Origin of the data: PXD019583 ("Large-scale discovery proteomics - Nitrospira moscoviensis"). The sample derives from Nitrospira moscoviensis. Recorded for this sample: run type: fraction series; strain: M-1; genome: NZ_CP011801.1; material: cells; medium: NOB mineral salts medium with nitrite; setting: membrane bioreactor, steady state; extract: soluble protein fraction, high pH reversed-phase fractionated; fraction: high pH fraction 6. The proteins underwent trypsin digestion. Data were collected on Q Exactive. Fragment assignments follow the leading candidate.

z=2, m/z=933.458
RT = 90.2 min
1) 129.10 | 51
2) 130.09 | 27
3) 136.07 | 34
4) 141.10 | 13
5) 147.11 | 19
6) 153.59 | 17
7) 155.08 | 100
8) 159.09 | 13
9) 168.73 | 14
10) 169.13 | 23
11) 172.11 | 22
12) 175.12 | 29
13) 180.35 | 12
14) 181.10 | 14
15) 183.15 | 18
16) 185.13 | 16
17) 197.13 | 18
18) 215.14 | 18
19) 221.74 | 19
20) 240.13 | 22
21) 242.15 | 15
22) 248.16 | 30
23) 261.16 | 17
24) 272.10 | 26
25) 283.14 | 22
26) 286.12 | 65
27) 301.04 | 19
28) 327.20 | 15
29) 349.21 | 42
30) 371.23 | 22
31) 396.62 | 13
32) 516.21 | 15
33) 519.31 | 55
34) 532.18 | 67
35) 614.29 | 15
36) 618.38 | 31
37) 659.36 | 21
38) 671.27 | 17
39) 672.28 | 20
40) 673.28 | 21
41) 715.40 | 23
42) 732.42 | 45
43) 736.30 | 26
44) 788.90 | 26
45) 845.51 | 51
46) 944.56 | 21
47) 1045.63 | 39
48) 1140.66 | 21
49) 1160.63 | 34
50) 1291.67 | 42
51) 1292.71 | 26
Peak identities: 147.11 -> y1 +K; 248.16 -> y2 +T; 349.21 -> y3 +T; 519.31 -> y5 +GL; 618.38 -> y6 +V; 732.42 -> y7 +N; 845.51 -> y8 +L; 944.56 -> y9 +V; 1045.63 -> y10 +T; 1160.63 -> y11 +D; 1291.67 -> y12 +M; 788.90 -> y15 2+ +PGM; 129.10 -> y1-H2O; 130.09 -> y1-NH3; 715.40 -> y7-NH3; 272.10 -> b3-H2O; 286.12 -> int. MPG; 327.20 -> int. VLN; 371.23 -> int. VGLT; 532.18 -> int. PGMMD
Call: ASMPGMMDTVLNVGLTTK (0.99)
Elemental formula: C78H136N20O26S3 | Calculated mass: 1864.9097 Da | Explained intensity: 52% | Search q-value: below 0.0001 | Protein match: Pyruvate, phosphate dikinase (ppdK, A0A0K2GF53) | Location: 102-119 | Neutral mass: 1864.901 Da | Stretches of unproven order: A1-M3, P4-M6, G14-L15